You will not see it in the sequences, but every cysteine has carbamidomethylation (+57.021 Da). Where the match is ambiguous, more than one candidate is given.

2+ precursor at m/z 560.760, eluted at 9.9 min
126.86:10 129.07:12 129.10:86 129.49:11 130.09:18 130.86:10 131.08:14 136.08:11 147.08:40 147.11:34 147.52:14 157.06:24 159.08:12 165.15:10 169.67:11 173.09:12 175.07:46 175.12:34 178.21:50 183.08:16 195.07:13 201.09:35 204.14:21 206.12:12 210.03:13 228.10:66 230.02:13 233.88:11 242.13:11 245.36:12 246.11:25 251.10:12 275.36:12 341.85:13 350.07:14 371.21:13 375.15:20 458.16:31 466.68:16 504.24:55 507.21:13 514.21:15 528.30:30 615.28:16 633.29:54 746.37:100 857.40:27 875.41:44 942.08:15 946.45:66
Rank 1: SSAELEDQNK
Certainty: secure
Modifications: none | Chemical formula: C44H73N13O21 | Calculated mass: 1119.5044 Da | Share of listed intensity explained: 65% | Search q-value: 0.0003 | Protein: Microtubule cross-linking factor 2 (MTCL2, O94964) | Protein positions: 529-538
Annotation:
| m/z | ion |
|---|---|
| 129.10 | y1-H2O |
| 130.09 | y1-NH3 |
| 131.08 | int SA-CO |
| 147.08 | a2 |
| 147.11 | y1 |
| 157.06 | b2-H2O |
| 159.08 | int SA |
| 173.09 | int AE-CO |
| 175.07 | b2 |
| 183.08 | int AE-H2O |
| 201.09 | int AE |
| 228.10 | b3-H2O |
| 246.11 | b3 |
| 371.21 | y3-H2O |
| 375.15 | b4 |
| 504.24 | y4 |
| 615.28 | y5-H2O |
| 633.29 | y5 |
| 746.37 | y6 |
| 857.40 | y7-H2O |
| 875.41 | y7 |
| 946.45 | y8 |

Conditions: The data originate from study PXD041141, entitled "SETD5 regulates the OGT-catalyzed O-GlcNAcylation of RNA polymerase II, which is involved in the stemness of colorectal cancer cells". The analysed material came from Homo sapiens. Sample details: material: cells; genotype: overexpression of Flag-tagged SETD5 and OGT; treatment: Thiamet-G (OGA inhibitor); extract: anti-FLAG immunoprecipitation, SETD5 gel band in-gel tryptic digest. Cleaved with trypsin. Acquired on Orbitrap Fusion Lumos with HCD.